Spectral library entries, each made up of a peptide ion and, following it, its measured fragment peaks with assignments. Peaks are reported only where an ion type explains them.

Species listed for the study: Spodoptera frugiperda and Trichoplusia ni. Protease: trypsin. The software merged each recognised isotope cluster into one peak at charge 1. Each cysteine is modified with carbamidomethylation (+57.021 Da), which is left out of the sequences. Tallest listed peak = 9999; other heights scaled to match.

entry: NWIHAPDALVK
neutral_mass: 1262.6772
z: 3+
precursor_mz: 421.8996
productMz: [110.072, 129.102, 130.086, 147.113, 159.092, 246.181, 273.134, 284.125, 322.188, 397.207, 430.302, 642.381, 713.421, 850.477]
height: [9999, 6549, 7290, 9263, 4258, 4991, 4749, 6265, 3442, 5055, 3567, 8600, 6621, 6538]
ann: ["imm H", "y1-H2O", "y1-NH3", "y1", "imm W", "y2", "a2", "APD internal", "IHA internal", "PDAL internal", "y4", "y6", "y7", "y8"]
Confidence in the match: 99%

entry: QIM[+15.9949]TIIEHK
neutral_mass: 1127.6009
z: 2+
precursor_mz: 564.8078
productMz: [110.072, 129.102, 130.087, 147.113, 214.155, 224.139, 266.161, 284.172, 372.158, 395.204, 413.215, 526.299, 639.382, 740.431, 823.469, 887.467]
height: [9999, 5671, 3909, 5485, 6003, 2273, 4312, 7199, 3887, 2415, 2047, 3667, 2159, 2145, 3305, 1752]
ann: ["imm H", "y1-H2O", "y1-NH3", "y1", "a2", "b2-H2O", "y2-H2O", "y2", "b3-NH3", "y3-H2O", "y3", "y4", "y5", "y6", "y7-CH4SO", "y7"]
Confidence in the match: 99%

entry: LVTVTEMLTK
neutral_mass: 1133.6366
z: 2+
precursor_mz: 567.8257
productMz: [129.102, 130.086, 147.113, 185.165, 213.159, 248.160, 296.196, 361.244, 362.137, 431.212, 492.285, 621.326, 722.374, 821.442, 922.489]
height: [1511, 807, 1302, 9999, 2805, 1461, 1016, 1105, 1316, 976, 1222, 676, 3095, 945, 3393]
ann: ["y1-H2O", "y1-NH3", "y1", "a2", "b2", "y2", "b3-H2O", "y3", "TEM internal", "TVTE internal", "y4", "y5", "y6", "y7", "y8"]
Confidence in the match: 99%

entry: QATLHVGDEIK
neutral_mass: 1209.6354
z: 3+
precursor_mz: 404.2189
productMz: [110.072, 129.102, 130.086, 147.113, 260.197, 283.140, 302.098, 352.198, 396.224, 533.282, 534.262, 561.288, 660.358, 797.415, 804.400]
height: [9936, 9560, 7758, 9999, 2632, 1237, 1666, 1824, 1383, 2888, 1763, 1935, 1622, 2646, 1888]
ann: ["imm H", "y1-H2O", "y1-NH3", "y1", "y2", "b3-H2O", "GDE internal", "TLH internal", "b4-H2O", "b5-H2O", "b5-NH3", "y5", "y6", "y7", "b8-H2O"]
Confidence in the match: 99%